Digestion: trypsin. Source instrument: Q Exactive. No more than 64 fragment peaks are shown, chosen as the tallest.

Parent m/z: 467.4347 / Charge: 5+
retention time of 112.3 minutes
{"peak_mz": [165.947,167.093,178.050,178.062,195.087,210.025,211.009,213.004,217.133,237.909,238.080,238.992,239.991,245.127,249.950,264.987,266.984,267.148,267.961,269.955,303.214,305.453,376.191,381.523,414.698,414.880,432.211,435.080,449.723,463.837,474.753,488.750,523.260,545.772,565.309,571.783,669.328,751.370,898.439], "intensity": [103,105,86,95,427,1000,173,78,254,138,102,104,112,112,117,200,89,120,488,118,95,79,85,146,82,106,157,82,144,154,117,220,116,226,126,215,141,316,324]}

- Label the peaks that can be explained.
  303.214 y2 +RK, 565.309 y4 +FD, 751.370 y6 +GE, 376.191 y6^2, 898.439 y7 +F, 449.723 y7^2, 523.260 y8^2 +F, 571.783 y9^2 +P, 381.523 y9^3, 195.087 b2 +GH, 432.211 b9^2, 488.750 b10^2 +L, 545.772 b11^2 +N, 167.093 a2, 463.837 p-H2O^5, 217.133 int(PF-CO), 245.127 int(PF)

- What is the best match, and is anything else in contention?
  1. GHSN[+0.9840]GRVPGLNTPFFGEFDRK, fairly confident

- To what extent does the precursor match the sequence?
  A theoretical m/z of 467.4343 puts the error at +1.0 ppm.